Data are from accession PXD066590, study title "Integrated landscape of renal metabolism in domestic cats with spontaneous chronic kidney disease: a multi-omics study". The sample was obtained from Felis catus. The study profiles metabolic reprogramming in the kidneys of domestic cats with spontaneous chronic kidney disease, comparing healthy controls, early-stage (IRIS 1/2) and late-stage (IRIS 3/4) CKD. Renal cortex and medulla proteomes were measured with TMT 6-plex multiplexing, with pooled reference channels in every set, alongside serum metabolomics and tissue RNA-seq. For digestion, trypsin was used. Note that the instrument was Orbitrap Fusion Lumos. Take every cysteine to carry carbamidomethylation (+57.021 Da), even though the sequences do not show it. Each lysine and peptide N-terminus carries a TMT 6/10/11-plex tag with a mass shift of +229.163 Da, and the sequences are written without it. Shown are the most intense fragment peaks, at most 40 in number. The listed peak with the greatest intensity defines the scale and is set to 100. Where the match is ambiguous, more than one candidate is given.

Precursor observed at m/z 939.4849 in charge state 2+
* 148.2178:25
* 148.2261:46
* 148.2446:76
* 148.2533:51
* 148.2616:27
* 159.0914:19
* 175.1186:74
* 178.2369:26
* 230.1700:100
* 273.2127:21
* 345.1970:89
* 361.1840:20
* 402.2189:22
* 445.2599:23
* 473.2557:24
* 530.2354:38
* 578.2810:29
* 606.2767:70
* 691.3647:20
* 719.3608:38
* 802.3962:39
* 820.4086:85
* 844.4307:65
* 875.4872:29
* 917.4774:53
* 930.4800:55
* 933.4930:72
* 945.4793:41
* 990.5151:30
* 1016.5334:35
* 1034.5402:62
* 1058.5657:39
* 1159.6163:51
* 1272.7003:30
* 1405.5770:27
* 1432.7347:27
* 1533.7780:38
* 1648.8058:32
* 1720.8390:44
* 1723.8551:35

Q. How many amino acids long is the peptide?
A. 14 amino acid residues.

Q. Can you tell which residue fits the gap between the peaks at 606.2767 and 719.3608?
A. Observed difference: 113.0841. Matching residue: leucine or isoleucine (L/I). Residue mass: 113.0841.

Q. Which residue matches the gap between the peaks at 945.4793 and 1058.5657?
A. The gap comes to 113.0864. The residue that fits is leucine or isoleucine (L/I), residue mass 113.0841.

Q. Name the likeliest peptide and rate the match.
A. DTCLTITPTVWGER [99%]

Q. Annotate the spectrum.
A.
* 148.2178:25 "?"
* 148.2261:46 "?"
* 148.2446:76 "?"
* 148.2533:51 "?"
* 148.2616:27 "?"
* 159.0914:19 "Imm-W"
* 175.1186:74 "y1"
* 178.2369:26 "?"
* 230.1700:100 "cleaved tag"
* 273.2127:21 "?"
* 345.1970:89 "b1"
* 361.1840:20 "y3"
* 402.2189:22 "?"
* 445.2599:23 "?"
* 473.2557:24 "?"
* 530.2354:38 "y4-NH3"
* 578.2810:29 "a3"
* 606.2767:70 "b3"
* 691.3647:20 "a4"
* 719.3608:38 "b4"
* 802.3962:39 "b5-H2O"
* 820.4086:85 "b5"
* 844.4307:65 "y7"
* 875.4872:29 "?"
* 917.4774:53 "?"
* 930.4800:55 "parent-H2O++"
* 933.4930:72 "b6"
* 945.4793:41 "y8"
* 990.5151:30 "?"
* 1016.5334:35 "b7-H2O"
* 1034.5402:62 "b7"
* 1058.5657:39 "y9"
* 1159.6163:51 "y10"
* 1272.7003:30 "y11"
* 1405.5770:27 "?"
* 1432.7347:27 "y12"
* 1533.7780:38 "y13"
* 1648.8058:32 "?"
* 1720.8390:44 "?"
* 1723.8551:35 "?"

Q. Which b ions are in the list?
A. b1, b3, b4, b5, b6 and b7.

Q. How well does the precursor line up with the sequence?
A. Computed m/z 939.4851, giving -0.2 ppm error.